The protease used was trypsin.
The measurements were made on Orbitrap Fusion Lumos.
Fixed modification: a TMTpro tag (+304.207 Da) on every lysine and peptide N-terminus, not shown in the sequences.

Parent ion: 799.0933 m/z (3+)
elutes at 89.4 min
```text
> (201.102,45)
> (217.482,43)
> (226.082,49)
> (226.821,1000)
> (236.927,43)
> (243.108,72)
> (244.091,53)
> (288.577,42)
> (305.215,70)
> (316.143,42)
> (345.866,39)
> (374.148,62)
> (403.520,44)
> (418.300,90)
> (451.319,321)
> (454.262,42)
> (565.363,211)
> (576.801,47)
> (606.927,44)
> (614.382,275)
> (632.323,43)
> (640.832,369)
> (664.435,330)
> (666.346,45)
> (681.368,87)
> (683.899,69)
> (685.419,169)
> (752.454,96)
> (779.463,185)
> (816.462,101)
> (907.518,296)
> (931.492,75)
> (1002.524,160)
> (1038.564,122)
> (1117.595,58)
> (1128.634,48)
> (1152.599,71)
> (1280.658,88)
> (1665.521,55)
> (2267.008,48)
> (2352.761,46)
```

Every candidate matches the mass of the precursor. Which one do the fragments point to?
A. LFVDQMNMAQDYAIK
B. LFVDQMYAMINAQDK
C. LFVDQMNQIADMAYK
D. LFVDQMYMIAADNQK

LFVDQMNQIADMAYK, listed as C. Matching b and y ions: 8 for A, 7 for B, 14 for C and 7 for D.

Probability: 0.99
Peak annotations:
451.319 → y1
614.382 → y2
685.419 → y3
816.462 → y4
931.492 → y5
1002.524 → y6
418.300 → b1
565.363 → b2
664.435 → b3
779.463 → b4
907.518 → b5
1038.564 → b6
1152.599 → b7
1280.658 → b8
243.108 → internal-NQ
244.091 → internal-DQ
374.148 → internal-QMN
305.215 → cleaved tag